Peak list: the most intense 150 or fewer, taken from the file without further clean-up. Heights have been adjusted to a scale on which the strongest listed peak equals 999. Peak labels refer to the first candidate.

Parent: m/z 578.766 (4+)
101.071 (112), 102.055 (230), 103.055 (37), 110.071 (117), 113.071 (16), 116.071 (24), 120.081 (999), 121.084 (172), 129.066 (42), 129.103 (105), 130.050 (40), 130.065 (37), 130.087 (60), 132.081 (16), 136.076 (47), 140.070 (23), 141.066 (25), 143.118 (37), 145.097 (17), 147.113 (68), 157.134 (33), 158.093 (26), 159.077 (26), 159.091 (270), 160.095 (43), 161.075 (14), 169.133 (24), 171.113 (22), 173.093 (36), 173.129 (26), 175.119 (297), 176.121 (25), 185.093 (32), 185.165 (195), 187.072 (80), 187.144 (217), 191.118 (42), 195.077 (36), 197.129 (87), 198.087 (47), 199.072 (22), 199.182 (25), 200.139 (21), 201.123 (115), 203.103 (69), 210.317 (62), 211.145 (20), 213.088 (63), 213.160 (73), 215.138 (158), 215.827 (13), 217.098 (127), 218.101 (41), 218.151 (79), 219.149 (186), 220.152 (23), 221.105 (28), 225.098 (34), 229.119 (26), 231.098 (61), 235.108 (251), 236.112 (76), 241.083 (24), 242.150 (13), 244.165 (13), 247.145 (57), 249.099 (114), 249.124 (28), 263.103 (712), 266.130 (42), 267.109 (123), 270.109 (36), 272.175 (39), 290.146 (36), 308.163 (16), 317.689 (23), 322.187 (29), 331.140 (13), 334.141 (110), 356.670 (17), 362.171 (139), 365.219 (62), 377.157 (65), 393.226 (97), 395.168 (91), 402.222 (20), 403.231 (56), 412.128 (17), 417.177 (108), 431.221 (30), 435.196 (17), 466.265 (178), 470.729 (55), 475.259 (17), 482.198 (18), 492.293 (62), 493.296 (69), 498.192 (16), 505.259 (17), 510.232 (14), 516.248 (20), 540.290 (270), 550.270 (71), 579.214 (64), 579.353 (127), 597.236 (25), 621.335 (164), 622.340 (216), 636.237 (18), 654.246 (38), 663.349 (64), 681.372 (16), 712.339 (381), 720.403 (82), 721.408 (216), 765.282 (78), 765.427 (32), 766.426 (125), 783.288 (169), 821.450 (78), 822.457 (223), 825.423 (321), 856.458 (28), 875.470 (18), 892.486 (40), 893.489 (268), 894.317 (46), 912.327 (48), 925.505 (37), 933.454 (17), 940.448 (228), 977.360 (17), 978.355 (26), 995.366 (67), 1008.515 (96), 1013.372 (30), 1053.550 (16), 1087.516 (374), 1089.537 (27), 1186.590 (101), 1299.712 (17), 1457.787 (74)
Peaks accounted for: imm. Q (101.071) | a1 (102.055) | imm. H (110.071) | imm. F (120.081) | imm. F M+1 (121.084) | y1-NH3 (158.093) | y1 (175.119) | y1 M+1 (176.121) | b3 2+ (198.087) | b2-H2O (249.099) | b2 (267.109) | y2 (290.146) | y6 2+ (356.670) | internal VFD (362.171) | b3-H2O (377.157) | b3 (395.168) | y3 (403.231) | y8 2+ (470.729) | internal LVFD (475.259) | b4 (482.198) | b9-H2O 2+ (498.192) | y4 (540.290) | b6-H2O (636.237) | b6 (654.246) | y6 (712.339) | b7-H2O (765.282) | b7 (783.288) | y7 (825.423) | b8-H2O (894.317) | b8 (912.327) | y8 (940.448) | b9-H2O (995.366) | b9 (1013.372) | y9 (1087.516) | y10 (1186.590)
Putative peptide: EHQSDGEETLVFDIGDHLDR (confidence 0.99)
Modifications: none | Elemental formula: C97H146N28O38 | Bond coverage: 16 of 19 | Protein: Uncharacterized metallophosphoesterase YunD (yunD, O32133) | Protein's organism: Bacillus subtilis | Order not fixed by the main ion series: E1-H2, D5-G6, G15-D16

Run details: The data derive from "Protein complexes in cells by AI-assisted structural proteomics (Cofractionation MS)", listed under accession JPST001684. Sampled organism(s): Bacillus subtilis subsp. subtilis str. 168. Recorded for this sample: strain: 168. Proteins were subjected to digestion with trypsin. Mass spectrometer: Q Exactive.